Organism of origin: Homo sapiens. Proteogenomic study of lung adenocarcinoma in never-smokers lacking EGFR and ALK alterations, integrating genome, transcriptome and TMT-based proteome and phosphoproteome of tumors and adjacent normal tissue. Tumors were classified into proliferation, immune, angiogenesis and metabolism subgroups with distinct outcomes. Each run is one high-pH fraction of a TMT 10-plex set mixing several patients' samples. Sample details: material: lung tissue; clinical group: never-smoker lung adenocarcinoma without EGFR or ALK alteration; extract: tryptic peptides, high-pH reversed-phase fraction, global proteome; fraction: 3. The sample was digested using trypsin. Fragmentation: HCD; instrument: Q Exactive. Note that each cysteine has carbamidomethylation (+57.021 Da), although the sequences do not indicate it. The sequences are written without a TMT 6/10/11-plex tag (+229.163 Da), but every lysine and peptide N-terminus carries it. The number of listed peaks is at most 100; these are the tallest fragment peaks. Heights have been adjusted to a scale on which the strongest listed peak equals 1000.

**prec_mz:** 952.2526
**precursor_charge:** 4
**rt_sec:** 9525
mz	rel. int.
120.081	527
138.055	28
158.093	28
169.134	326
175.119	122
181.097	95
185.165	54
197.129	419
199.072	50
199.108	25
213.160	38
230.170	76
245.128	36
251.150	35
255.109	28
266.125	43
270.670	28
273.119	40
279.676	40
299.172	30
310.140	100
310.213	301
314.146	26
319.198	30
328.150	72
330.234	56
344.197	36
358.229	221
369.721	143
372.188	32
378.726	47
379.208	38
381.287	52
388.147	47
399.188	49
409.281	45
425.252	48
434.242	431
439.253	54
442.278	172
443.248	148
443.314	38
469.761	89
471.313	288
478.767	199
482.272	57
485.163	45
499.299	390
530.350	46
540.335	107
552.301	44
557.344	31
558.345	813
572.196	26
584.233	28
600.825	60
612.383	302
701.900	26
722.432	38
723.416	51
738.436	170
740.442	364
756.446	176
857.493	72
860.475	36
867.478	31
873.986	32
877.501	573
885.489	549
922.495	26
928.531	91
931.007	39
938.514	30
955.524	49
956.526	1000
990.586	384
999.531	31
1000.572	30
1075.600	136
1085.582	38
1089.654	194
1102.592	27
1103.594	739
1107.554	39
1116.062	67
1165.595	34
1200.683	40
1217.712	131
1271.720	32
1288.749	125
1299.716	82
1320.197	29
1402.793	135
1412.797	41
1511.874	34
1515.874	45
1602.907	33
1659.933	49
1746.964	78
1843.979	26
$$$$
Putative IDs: {"QLSPTEAFPVLVGDM(+15.99)DNSGSLNAQVIHQLGPGLR": "99%"}
Modified residues: oxidation on M15
Monoisotopic mass: 3804.9672 Da
Intensity explained: 84%
Backbone bonds with an ion: 26 of 33
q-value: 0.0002
Protein: Mitochondrial import receptor subunit TOM40 homolog (TOMM40, O96008)
Protein positions: 140-173
Observed mass: 3804.981 Da
Order taken from the database: P4-T5, P9-V10, G13-D16, P31-L33
Annotated peaks: 175.119 -> y_1 | 442.278 -> y_4 | 499.299 -> y_5 | 612.383 -> y_6 | 740.442 -> y_7 | 877.501 -> y_8 | 439.253 -> y_8²⁺ | 990.586 -> y_9 | 1089.654 -> y_10 | 1217.712 -> y_11 | 1288.749 -> y_12 | 1402.793 -> y_13 | 701.900 -> y_13²⁺ | 1515.874 -> y_14 | 1602.907 -> y_15 | 1659.933 -> y_16 | 1746.964 -> y_17 | 873.986 -> y_17²⁺ | 931.007 -> y_18²⁺ | 358.229 -> b_1 | 471.313 -> b_2 | 558.345 -> b_3 | 756.446 -> b_5 | 885.489 -> b_6 | 956.526 -> b_7 | 1103.594 -> b_8 | 1299.716 -> b_10 | 1412.797 -> b_11 | 1511.874 -> b_12 | 158.093 -> y_1-NH3 | 425.252 -> y_4-NH3 | 482.272 -> y_5-NH3 | 723.416 -> y_7-NH3 | 860.475 -> y_8-NH3 | 1200.683 -> y_11-NH3 | 1271.720 -> y_12-NH3 | 1843.979 -> y_18-NH3 | 922.495 -> y_18-NH3²⁺ | 540.335 -> b_3-H2O | 738.436 -> b_5-H2O | 867.478 -> b_6-H2O | 938.514 -> b_7-H2O | 1085.582 -> b_8-H2O | 330.234 -> a_1 | 443.314 -> a_2 | 530.350 -> a_3 | 857.493 -> a_6 | 928.531 -> a_7 | 1075.600 -> a_8 | 169.134 -> int PV-CO | 181.097 -> int PT-H2O | 185.165 -> int VL-CO | 197.129 -> int PV | 199.108 -> int PT | 213.160 -> int VL | 245.128 -> int FP | 251.150 -> int IH | 266.125 -> int HQ | 299.172 -> int LNA | 310.140 -> int PTE-H2O | 310.213 -> int PVL | 314.146 -> int NAQ | 328.150 -> int PTE | 344.197 -> int FPV | 372.188 -> int GSLN | 379.208 -> int IHQ | 399.188 -> int PTEA | 409.281 -> int PVLV | 120.081 -> immonium F | 230.170 -> whole tag